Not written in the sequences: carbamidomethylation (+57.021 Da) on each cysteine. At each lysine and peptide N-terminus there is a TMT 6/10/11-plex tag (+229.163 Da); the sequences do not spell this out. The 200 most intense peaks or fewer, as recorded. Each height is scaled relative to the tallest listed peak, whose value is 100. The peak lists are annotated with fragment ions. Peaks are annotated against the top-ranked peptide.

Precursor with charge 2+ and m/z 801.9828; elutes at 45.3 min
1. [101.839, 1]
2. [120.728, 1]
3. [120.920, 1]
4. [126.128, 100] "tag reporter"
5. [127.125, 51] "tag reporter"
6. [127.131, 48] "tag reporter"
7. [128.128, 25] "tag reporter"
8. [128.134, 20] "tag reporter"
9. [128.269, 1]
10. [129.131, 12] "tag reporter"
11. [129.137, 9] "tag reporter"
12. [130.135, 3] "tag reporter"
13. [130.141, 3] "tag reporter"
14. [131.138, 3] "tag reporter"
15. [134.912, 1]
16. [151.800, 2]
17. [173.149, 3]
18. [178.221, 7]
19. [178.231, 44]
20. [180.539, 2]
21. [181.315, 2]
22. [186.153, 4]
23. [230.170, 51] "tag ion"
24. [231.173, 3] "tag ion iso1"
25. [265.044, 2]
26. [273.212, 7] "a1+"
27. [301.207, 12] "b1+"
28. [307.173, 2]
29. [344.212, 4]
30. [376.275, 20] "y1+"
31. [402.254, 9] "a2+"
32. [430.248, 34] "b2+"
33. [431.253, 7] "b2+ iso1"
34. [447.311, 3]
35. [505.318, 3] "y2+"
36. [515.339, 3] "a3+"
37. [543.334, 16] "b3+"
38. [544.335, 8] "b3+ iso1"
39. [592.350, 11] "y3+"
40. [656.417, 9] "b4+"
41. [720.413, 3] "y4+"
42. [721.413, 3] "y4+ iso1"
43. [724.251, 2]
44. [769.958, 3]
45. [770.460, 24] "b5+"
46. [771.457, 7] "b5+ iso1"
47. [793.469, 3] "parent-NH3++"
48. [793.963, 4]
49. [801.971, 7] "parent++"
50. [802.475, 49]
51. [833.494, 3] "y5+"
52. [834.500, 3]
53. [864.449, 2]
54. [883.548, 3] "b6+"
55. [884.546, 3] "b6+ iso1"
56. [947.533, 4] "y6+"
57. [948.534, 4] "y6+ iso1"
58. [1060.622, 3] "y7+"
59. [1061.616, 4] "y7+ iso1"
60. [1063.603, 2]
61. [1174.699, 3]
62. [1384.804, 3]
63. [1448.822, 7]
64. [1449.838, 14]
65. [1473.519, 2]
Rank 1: AEILNLQSEK, probability 90%
PTMs: only the fixed ones
Precursor error: +7.3 ppm
Organism: Rattus norvegicus
Residues whose order the peaks leave open: none

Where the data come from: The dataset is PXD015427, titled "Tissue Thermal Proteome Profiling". The sample was taken from Rattus norvegicus. Proteolysis was carried out with trypsin. Note that the data were acquired on Q Exactive with HCD fragmentation.